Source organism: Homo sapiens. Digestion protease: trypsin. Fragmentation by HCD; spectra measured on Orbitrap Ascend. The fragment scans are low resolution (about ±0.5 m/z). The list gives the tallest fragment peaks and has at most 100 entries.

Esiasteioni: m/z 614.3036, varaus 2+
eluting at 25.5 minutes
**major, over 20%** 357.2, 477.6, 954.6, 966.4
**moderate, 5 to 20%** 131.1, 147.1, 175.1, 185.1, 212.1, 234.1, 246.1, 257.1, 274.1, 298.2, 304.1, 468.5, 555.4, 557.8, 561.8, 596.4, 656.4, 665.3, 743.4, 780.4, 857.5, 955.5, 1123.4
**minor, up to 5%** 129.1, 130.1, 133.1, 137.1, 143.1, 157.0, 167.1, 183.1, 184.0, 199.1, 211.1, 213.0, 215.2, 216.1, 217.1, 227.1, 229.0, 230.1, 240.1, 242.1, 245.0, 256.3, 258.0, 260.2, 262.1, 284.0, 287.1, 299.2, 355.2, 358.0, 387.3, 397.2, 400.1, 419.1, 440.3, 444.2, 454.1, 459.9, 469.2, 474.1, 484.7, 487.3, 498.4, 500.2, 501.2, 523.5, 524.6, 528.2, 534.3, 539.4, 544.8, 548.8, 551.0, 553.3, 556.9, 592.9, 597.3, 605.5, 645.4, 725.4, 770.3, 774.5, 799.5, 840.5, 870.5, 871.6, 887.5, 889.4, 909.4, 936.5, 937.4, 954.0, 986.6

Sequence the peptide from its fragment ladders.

Charge 2+ and m/z 614.3036 put the neutral mass of the precursor at 1226.593 Da.

y series (read from the C-terminus; start 19.018, water plus a proton):
y? 185.1: +166.1 = a gap, not read here
y? 298.2: +113.1 = L/I
y? 498.4: +200.2 = a gap, perhaps A + E, or L/I + S, or T + V
y? 555.4: +57.0 = G
y? 656.4: +101.0 = T
y? 743.4: +87.0 = S
y? 857.5: +114.1 = N
y? 954.6: +97.1 = P
Spacing between the final y ion and MH+: 273.0 = a gap, perhaps C(+57.02) + L/I, or S + W

That gives <273.0>PNSTG<200.2>L<166.1>; these steps do not settle the rest. I and L are not distinguished.

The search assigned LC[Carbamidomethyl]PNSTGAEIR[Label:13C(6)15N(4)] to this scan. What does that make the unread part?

Gap 273.0 -> LC[Carbamidomethyl] (273.115)
Gap 200.2 -> AE (200.080)
Gap 166.1 -> R[Label:13C(6)15N(4)] (166.109)
Calculated mass 1226.595 Da; observed 1226.593 Da.

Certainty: 99%
Ion assignments:
| m/z | ion |
|---|---|
| 185.1 | y1 |
| 246.1 | a2 |
| 257.1 | b2-NH3 |
| 274.1 | b2 |
| 298.2 | y2 |
| 477.6 | y9++ |
| 498.4 | y4 |
| 555.4 | y5 |
| 656.4 | y6 |
| 725.4 | y7-H2O |
| 743.4 | y7 |
| 857.5 | y8 |
| 936.5 | y9-H2O |
| 954.6 | y9 |
| 955.5 | y9 iso1 |